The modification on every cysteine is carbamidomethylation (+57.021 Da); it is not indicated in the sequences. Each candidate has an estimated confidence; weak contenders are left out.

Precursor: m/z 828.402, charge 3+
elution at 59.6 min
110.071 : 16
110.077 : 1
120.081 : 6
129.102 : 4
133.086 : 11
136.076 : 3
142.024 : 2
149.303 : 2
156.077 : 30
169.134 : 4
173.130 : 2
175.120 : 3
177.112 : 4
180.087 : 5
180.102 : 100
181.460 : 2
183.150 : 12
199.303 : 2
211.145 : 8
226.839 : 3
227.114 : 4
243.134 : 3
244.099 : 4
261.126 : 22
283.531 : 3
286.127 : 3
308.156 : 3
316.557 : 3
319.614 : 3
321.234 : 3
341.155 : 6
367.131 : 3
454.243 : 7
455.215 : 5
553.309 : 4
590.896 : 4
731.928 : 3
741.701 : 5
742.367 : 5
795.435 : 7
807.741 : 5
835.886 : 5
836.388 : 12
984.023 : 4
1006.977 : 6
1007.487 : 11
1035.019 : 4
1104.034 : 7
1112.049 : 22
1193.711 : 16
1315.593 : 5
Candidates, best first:
1. IM[+15.9949]PLEDMNEFTTHILEVINAH, 0.90
Modified residues: oxidation on M2; Chemical formula: C109H171N27O35S2; Calculated mass: 2482.1872 Da; Cleavages seen: 8 of 20; Neutral mass: 2482.184 Da; Residues whose order the peaks leave open: I1-M2, P3-L4, E5-I14, L15-E16
Fragment assignments:
110.071 : 16 [immonium H]
110.077 : 1 [unassigned]
120.081 : 6 [immonium F]
129.102 : 4 [unassigned]
133.086 : 11 [unassigned]
136.076 : 3 [unassigned]
142.024 : 2 [unassigned]
149.303 : 2 [unassigned]
156.077 : 30 [y1]
169.134 : 4 [unassigned]
173.130 : 2 [unassigned]
175.120 : 3 [unassigned]
177.112 : 4 [unassigned]
180.087 : 5 [unassigned]
180.102 : 100 [unassigned]
181.460 : 2 [unassigned]
183.150 : 12 [unassigned]
199.303 : 2 [unassigned]
211.145 : 8 [unassigned]
226.839 : 3 [unassigned]
227.114 : 4 [y2]
243.134 : 3 [unassigned]
244.099 : 4 [unassigned]
261.126 : 22 [b2]
283.531 : 3 [unassigned]
286.127 : 3 [unassigned]
308.156 : 3 [unassigned]
316.557 : 3 [unassigned]
319.614 : 3 [unassigned]
321.234 : 3 [unassigned]
341.155 : 6 [y3]
367.131 : 3 [unassigned]
454.243 : 7 [y4]
455.215 : 5 [int. PLED]
553.309 : 4 [y5]
590.896 : 4 [unassigned]
731.928 : 3 [unassigned]
741.701 : 5 [y19³⁺]
742.367 : 5 [unassigned]
795.435 : 7 [y7]
807.741 : 5 [unassigned]
835.886 : 5 [b14-H2O²⁺]
836.388 : 12 [b14-NH3²⁺]
984.023 : 4 [unassigned]
1006.977 : 6 [y17²⁺]
1007.487 : 11 [y17²⁺ iso1]
1035.019 : 4 [unassigned]
1104.034 : 7 [unassigned]
1112.049 : 22 [y19²⁺]
1193.711 : 16 [unassigned]
1315.593 : 5 [unassigned]

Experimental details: Sample: Homo sapiens. Fragmented by HCD.